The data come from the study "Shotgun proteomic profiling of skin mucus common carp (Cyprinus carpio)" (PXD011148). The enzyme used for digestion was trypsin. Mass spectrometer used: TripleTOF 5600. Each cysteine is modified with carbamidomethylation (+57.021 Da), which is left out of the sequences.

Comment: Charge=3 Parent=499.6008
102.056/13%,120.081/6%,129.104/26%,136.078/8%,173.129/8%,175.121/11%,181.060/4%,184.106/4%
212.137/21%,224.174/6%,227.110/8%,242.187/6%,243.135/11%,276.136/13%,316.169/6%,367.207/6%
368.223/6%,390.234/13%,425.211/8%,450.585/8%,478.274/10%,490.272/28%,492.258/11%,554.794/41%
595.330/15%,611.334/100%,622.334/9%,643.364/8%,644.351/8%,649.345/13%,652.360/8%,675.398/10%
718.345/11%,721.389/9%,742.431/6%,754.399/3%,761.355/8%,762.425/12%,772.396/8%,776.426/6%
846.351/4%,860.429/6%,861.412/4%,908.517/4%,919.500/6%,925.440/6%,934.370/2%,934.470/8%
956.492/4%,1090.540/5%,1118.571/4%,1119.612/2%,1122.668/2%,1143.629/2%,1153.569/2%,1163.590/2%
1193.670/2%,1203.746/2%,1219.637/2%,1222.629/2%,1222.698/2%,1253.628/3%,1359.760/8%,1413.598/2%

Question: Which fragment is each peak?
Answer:
  175.12 y1
  595.33 y4
  390.23 y6^2
  490.27 y8^2
  554.79 y9^2
  611.33 y10^2
  276.14 b2
  718.35 b6
  649.35 y5-NH3
  762.43 y6-NH3
  242.19 int. KL
  243.14 int. LE
  492.26 int. ATYR
  102.06 Imm-E
  136.08 Imm-Y

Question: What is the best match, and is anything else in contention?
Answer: M(ox)KLEAEIATYRR (near certain)

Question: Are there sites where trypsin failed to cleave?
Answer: 2, on the C-terminal side of K2 and R11.